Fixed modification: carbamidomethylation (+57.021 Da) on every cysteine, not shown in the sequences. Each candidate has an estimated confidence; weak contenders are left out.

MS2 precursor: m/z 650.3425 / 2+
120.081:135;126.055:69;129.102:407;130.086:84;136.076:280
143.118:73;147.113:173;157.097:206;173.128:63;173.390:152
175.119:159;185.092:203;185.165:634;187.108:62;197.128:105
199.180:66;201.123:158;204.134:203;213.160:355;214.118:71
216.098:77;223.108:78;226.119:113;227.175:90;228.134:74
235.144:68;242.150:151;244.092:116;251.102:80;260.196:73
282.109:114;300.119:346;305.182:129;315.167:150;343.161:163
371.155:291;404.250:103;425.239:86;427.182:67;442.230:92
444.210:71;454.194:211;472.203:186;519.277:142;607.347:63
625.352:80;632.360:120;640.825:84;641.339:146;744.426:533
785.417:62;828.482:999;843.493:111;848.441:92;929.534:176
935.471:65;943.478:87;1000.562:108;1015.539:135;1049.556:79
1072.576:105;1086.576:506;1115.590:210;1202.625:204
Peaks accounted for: 129.102 y1-H2O | 130.086 y1-NH3 | 147.113 y1 | 157.097 a2 | 173.128 internal VT-CO | 185.092 b2 | 185.165 internal VL-CO | 187.108 y2-NH3 | 197.128 internal PV | 201.123 internal VT | 204.134 y2 | 213.160 internal VL | 282.109 b3-H2O | 300.119 b3 | 305.182 y3 | 343.161 a4 | 371.155 b4 | 404.250 y4 | 425.239 internal PVLD | 444.210 a5 | 454.194 b5-H2O | 472.203 b5 | 519.277 y5 | 625.352 internal PVLDVT | 632.360 y6 | 641.339 precursor-H2O^2+ | 828.482 y8 | 929.534 y9 | 1000.562 y10 | 1115.590 y11 | 1202.625 y12
Likeliest peptide: PSDATPVLDVTGK
How sure: 0.99
Modified residues: none
Molecular formula: C56H94N14O21
Intensity explained: 61%
Bonds covered: 11 of 12
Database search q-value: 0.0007
Termini: one end was not made by the enzyme

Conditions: Experimental condition: organism: human gut microbiota; material: fecal microbes (stool). Protein digestion was performed with trypsin. The instrument was Orbitrap Fusion, and the fragmentation method was HCD.